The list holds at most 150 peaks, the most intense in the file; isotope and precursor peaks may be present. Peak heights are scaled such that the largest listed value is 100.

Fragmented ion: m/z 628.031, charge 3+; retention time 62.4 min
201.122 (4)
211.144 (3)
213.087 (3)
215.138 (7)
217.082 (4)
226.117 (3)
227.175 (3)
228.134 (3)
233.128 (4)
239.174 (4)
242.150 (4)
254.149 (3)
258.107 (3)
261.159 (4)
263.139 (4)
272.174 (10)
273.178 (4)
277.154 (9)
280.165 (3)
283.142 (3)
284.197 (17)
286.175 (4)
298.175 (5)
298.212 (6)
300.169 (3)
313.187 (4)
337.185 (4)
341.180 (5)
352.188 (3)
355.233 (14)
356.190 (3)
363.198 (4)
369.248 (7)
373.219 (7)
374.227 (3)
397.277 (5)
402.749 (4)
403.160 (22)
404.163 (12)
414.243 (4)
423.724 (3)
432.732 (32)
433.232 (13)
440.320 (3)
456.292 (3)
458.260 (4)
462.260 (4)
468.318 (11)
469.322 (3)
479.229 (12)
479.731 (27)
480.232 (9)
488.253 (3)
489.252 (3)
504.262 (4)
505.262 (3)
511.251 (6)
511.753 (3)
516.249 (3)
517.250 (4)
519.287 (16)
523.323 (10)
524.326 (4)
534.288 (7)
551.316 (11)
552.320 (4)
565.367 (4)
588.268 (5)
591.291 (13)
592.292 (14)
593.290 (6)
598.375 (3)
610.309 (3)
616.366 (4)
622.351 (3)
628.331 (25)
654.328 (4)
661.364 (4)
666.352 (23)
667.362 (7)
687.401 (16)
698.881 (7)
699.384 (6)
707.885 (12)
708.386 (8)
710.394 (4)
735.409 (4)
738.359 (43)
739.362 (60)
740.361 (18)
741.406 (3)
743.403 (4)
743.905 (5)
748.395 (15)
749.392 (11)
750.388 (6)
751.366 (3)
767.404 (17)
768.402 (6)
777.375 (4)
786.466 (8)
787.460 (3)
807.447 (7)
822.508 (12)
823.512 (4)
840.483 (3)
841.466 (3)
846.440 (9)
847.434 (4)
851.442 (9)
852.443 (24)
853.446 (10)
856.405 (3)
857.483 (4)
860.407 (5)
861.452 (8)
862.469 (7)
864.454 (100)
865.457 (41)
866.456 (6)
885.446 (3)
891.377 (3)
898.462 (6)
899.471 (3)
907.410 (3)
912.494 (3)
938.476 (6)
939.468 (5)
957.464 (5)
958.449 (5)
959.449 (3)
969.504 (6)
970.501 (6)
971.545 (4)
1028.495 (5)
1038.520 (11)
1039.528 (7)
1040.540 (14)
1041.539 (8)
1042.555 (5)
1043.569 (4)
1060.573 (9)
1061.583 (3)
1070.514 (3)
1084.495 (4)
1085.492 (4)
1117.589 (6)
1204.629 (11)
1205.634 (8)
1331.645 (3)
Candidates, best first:
1) VAILAPLSGPVPTFGVSTR | confident
Modified residues: none | Chemical formula: C87H144N22O24 | Theoretical neutral mass: 1881.0724 Da | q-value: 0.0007
Ions assigned: {"254.149": "int. GPV", "280.165": "int. PLS-H2O", "284.197": "b(3)", "298.175": "int. PLS", "298.212": "int. AIL", "341.180": "int. SGPV", "363.198": "y(3)", "369.248": "int. AILA", "397.277": "b(4)", "423.724": "y(8)-H2O^2+", "432.732": "y(8)^2+", "433.232": "y(8)^2+ isotope", "440.320": "a(5)", "462.260": "y(4)", "468.318": "b(5)", "469.322": "b(5) isotope", "519.287": "y(5)", "551.316": "int. PLSGPV", "552.320": "int. PLSGPV isotope", "565.367": "b(6)", "622.351": "precursor-NH3^3+", "666.352": "y(6)", "698.881": "y(14)-H2O^2+", "699.384": "y(14)-H2O^2+ isotope", "707.885": "y(14)^2+", "708.386": "y(14)^2+ isotope", "743.403": "y(15)^2+", "743.905": "y(15)^2+ isotope", "767.404": "y(7)", "768.402": "y(7) isotope", "822.508": "b(9)", "823.512": "b(9) isotope", "846.440": "y(8)-H2O", "864.454": "y(8)", "865.457": "y(8) isotope", "866.456": "y(8) 2nd isotope", "1060.573": "y(10)", "1061.583": "y(10) isotope", "1117.589": "y(11)", "1204.629": "y(12)", "1205.634": "y(12) isotope"}

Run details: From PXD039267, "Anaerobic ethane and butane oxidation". Two anaerobic bioreactor enrichments seeded with wastewater sludge were fed ethane or butane with nitrate to study nitrate-dependent oxidation of short-chain gaseous alkanes by "Ca. Alkanivorans nitratireducens". Metaproteomics was done on biomass taken in Phase 1 (nitrate reduction to nitrite and dinitrogen) and Phase 2 (nitrite reduction to ammonium and dinitrogen) of batch tests for each reactor. Digestion: trypsin. Mass spectrometer Q Exactive, fragmentation HCD.